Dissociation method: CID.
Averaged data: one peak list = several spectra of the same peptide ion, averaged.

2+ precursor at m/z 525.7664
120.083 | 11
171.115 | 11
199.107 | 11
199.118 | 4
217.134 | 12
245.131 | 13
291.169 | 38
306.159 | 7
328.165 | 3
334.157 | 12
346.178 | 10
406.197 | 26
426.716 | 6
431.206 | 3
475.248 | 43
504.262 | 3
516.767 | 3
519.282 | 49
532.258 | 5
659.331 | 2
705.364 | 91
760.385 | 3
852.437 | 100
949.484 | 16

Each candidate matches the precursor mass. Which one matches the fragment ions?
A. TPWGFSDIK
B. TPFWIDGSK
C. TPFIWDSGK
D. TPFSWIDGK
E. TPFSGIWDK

Option B: TPFWIDGSK.

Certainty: 0.99
Marked peaks:
852.44,y7
705.36,y6
519.28,y5
475.25,y8²⁺
291.17,y3
406.20,y4
949.48,y8
245.13,int(PF)
334.16,int(FW)
217.13,int(PF-CO)
171.12,a2
199.11,b2
120.08,Imm-F
346.18,b3
306.16,int(FW-CO)
426.72,y7²⁺
532.26,b4
328.17,b3-H2O
431.21,int(PFW)
760.39,b6
516.77,p-H2O²⁺
504.26,a4
659.33,int(PFWID)